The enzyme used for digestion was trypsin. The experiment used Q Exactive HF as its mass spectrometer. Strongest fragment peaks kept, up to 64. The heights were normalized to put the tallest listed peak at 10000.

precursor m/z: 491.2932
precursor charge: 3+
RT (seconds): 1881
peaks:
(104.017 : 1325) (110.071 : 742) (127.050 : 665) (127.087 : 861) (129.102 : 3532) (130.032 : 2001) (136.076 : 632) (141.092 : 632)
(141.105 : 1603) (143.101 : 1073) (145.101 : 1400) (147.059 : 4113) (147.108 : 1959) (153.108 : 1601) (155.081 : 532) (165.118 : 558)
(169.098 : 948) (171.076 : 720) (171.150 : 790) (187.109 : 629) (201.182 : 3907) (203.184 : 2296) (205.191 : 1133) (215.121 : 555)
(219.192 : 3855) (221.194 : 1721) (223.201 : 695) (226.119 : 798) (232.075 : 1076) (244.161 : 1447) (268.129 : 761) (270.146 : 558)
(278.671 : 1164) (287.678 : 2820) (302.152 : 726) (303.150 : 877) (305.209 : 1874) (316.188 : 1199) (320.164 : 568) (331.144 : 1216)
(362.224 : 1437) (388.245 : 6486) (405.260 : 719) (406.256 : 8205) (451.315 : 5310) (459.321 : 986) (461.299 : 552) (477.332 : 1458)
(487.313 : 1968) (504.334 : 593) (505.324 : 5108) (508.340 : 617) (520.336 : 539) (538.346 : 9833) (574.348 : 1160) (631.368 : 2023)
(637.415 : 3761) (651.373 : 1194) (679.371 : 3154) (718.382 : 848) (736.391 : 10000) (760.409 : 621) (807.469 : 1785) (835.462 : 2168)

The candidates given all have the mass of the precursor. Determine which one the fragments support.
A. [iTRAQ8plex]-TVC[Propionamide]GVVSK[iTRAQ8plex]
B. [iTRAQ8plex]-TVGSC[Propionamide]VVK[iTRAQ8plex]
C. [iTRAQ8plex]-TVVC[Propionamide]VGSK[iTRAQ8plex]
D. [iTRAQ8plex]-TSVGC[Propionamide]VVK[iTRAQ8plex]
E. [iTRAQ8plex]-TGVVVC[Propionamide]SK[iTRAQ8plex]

It is A, [iTRAQ8plex]-TVC[Propionamide]GVVSK[iTRAQ8plex].

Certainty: good, 90%
Peak annotations:
int C[Propionamide]G	232.075
intact tag	305.209
int VC[Propionamide]G	331.144
y5-H2O^2	388.245
b1	406.256
y1	451.315
a2	477.332
b2-H2O	487.313
b2	505.324
y2-H2O	520.336
y2	538.346
y3	637.415
a3	651.373
b3	679.371
b4-H2O	718.382
b4	736.391
a5	807.469
b5	835.462